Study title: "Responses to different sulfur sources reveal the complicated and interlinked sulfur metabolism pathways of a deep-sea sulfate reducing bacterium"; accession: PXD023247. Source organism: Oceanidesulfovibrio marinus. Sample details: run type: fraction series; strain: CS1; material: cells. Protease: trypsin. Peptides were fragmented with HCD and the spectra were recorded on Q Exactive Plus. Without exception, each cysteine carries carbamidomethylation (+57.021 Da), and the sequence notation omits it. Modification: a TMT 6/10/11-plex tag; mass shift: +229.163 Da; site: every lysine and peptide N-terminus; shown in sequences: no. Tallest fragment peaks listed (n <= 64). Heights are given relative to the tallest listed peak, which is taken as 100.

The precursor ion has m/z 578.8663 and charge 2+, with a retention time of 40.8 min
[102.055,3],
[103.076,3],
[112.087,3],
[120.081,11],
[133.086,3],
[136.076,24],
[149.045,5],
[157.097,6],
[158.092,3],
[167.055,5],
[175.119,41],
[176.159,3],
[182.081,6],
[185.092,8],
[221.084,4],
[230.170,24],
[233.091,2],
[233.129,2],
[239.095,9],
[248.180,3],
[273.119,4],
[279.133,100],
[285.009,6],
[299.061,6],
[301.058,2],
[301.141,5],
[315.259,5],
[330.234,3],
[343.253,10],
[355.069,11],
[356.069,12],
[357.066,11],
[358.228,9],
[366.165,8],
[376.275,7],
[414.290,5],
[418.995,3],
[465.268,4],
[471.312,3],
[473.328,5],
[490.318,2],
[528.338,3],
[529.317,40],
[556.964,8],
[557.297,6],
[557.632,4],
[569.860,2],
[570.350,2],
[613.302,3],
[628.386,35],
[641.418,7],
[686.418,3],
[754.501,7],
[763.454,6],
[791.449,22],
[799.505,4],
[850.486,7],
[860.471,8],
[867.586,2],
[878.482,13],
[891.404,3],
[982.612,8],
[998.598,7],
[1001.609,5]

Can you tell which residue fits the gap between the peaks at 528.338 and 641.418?
The difference is 113.080, which corresponds to leucine or isoleucine (L/I), residue mass 113.084.

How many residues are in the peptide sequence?
8 residues long.

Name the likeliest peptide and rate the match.
QLGLLIDR, almost certain

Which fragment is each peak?
imm(R-17) (112.09) | y1-17 (158.09) | y1 (175.12) | cleaved tag (230.17) | y2-17 (273.12) | a1 (330.23) | b1 (358.23) | b2 (471.31) | b3 (528.34) | precursor-18^2 (569.86) | precursor-17^2 (570.35) | b4 (641.42) | y6 (686.42) | b5 (754.50) | y7 (799.51) | b6 (867.59) | b7 (982.61)

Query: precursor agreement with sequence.
A theoretical m/z of 578.8662 puts the error at +0.2 ppm.

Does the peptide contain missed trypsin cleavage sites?
No missed cleavages.

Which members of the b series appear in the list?
b1, b2, b3, b4, b5, b6 and b7.

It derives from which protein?
GTPase HflX (hflX, A0ABX6NIN2), residues 62 to 69.